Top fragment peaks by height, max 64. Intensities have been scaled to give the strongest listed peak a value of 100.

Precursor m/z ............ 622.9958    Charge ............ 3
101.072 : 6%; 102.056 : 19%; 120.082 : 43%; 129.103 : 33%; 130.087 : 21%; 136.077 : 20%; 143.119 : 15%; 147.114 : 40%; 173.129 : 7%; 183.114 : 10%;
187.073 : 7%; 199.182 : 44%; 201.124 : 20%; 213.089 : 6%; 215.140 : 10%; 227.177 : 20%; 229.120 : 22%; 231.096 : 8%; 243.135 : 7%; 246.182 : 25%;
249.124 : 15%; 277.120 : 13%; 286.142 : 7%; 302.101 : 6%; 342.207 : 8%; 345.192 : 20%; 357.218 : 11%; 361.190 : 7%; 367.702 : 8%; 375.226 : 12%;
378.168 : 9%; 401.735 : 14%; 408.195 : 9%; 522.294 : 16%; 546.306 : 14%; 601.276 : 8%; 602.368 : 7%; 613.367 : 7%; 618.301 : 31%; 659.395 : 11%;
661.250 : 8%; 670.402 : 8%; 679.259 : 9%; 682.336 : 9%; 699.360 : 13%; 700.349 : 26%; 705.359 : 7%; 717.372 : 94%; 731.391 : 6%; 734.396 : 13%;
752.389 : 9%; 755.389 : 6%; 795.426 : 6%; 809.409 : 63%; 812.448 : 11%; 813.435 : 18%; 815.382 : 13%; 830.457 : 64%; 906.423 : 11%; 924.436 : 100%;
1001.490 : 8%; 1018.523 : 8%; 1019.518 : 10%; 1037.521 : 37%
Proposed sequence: GNGKGGFVLLDGETFEVK (prob. 99%)
Elemental formula: C84H131N21O27
Theoretical neutral mass: 1865.9523 Da
Mass error: +7.1 ppm
Intensity explained: 76%
Species: Homo sapiens
Ions assigned:
147.114	y1
246.182	y2
375.226	y3
522.294	y4
752.389	y6
809.409	y7
924.436	y8
1037.521	y9
618.301	b7
717.372	b8
830.457	b9
129.103	y1-H2O
130.087	y1-NH3
357.218	y3-H2O
906.423	y8-H2O
1019.518	y9-H2O
601.276	b7-NH3
699.360	b8-H2O
700.349	b8-NH3
812.448	b9-H2O
813.435	b9-NH3
187.073	internal GE
199.182	internal LL-CO
201.124	internal LD-CO
227.177	internal LL
229.120	internal LD
249.124	internal TF
277.120	internal FE
286.142	internal LDG
302.101	internal DGE
342.207	internal LLD
361.190	internal GGFV
378.168	internal ETF
102.056	imm E
120.082	imm F

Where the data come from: Species sampled: Homo sapiens. Experimental condition: material: colorectal tissue, microdissected cells (FFPE); clinical group: adenoma. Proteolytic enzyme: trypsin. The spectra were recorded with HCD fragmentation.